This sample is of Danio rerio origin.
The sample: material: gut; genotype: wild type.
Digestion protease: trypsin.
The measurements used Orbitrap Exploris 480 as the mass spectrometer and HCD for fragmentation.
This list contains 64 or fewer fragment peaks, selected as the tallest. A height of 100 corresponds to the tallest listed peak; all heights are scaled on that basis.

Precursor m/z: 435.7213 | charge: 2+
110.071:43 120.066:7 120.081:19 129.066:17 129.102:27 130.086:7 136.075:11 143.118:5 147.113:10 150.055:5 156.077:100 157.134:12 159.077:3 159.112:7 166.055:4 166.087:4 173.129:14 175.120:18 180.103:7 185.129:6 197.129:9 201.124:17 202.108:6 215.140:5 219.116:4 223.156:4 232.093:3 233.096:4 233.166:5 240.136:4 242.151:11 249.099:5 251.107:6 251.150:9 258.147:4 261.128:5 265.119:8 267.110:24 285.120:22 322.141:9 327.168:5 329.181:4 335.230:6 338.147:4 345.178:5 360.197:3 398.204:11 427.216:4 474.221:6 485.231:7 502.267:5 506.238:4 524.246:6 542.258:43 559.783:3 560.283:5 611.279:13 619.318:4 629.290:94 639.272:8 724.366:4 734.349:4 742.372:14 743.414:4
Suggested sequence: GALSGSLEH (confidence 99%)
PTMs: none
Theoretical neutral mass: 869.4243 Da
Explained intensity: 63%
Organism: Danio rerio
Order not shown by the fragments: G1-A2
Ions assigned:
110.07,H immonium
129.07,b2
156.08,y1
157.13,internal AL-CO
173.13,internal LS-CO
185.13,internal AL
201.12,internal LS
232.09,internal SGS
240.14,internal LSG-H2O
242.15,b3
258.15,internal LSG
267.11,y2-H2O
285.12,y2
329.18,b4
345.18,internal LSGS
398.20,y3
485.23,y4
524.25,y5-H2O
542.26,y5
611.28,y6-H2O
629.29,y6
724.37,y7-H2O
742.37,y7